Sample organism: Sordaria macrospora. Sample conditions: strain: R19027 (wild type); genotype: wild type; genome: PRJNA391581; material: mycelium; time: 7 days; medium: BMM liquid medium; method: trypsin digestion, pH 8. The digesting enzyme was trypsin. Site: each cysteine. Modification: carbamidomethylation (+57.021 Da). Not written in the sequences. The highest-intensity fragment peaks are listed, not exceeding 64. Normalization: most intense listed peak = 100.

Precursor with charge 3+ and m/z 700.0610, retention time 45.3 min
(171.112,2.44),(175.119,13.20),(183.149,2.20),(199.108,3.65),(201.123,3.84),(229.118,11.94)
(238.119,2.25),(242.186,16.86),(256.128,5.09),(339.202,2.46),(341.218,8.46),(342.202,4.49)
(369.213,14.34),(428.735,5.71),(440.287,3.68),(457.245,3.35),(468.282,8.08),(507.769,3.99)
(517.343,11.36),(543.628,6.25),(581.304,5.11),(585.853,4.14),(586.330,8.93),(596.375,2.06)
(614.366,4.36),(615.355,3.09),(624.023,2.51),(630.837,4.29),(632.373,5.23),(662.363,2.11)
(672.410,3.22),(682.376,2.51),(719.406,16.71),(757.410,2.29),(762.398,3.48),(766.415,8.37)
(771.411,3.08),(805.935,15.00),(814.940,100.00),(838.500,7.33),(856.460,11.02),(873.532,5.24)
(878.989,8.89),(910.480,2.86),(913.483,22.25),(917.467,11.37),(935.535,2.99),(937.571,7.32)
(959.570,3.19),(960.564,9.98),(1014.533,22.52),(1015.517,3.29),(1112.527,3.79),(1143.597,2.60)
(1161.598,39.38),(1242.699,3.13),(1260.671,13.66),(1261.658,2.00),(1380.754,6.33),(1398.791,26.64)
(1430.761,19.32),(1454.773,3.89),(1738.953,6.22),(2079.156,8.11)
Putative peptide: LDLKPTGLVFTGHSDTLKR, 99%
Mods: none
Elemental formula: C94H156N26O28
Calculated mass: 2097.1582 Da
Explained intensity: 78%
Cleavages seen: 15 of 18
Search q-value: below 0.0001
Species: Sordaria macrospora
Order not fixed by the main ion series: G7-L8, T16-K18
Interpreted peaks:
- 814.940: y15^2
- 1161.598: y10
- 1014.533: y9
- 913.483: y8
- 1430.761: y13
- 242.186: LK internal
- 719.406: y6
- 805.935: y15-18^2
- 369.213: PTGL internal
- 1260.671: y11
- 175.119: y1
- 229.118: b2
- 517.343: y4
- 856.460: y7
- 586.330: y16^3
- 878.989: y16^2
- 766.415: y14^2
- 468.282: PTGLV internal
- 838.500: b8
- 937.571: b9
- 1738.953: y16-18
- 428.735: y7^2
- 632.373: y5
- 581.304: y10^2
- 256.128: PTG internal
- 342.202: b3
- 614.366: y5-18
- 630.837: y11^2
- 507.769: y9^2
- 201.123: a2
- 440.287: LKPT internal
- 199.108: PT internal
- 457.245: y8^2
- 1242.699: b12
- 935.535: y17^2
- 1143.597: y10-18
- 624.023: y17^3
- 171.112: GL internal
- 757.410: y14-18^2
- 238.119: PTG-18 internal
- 662.363: y18^3